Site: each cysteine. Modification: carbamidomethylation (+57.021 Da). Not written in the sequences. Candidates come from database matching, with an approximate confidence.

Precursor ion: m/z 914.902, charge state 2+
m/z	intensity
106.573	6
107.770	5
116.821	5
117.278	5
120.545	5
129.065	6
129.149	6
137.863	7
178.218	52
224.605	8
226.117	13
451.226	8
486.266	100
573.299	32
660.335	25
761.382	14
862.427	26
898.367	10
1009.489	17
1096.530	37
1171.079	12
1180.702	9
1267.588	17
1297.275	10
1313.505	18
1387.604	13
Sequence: GNTSDSGNSFTTSSPQNK (confidence 0.90)
Theoretical neutral mass: 1827.7871 Da | Backbone bonds with an ion: 8 of 17 | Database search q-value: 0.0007 | Precursor neutral mass: 1827.789 Da | Residues whose order the peaks leave open: G1-S6, G7-N8, P15-K18
Fragment annotation: 486.266: y4; 1096.530: y10; 573.299: y5; 862.427: y8; 660.335: y6; 1267.588: y12; 1009.489: y9; 761.382: y7; 226.117: internal PQ

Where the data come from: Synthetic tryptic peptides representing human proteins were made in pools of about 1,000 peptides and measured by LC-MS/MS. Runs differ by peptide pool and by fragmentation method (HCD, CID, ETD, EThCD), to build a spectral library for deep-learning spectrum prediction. Recorded for this sample: run type: standard; material: synthetic tryptic peptide pool. Note that the data were acquired on Orbitrap Fusion ETD with HCD fragmentation. Origin: chemical peptide synthesis.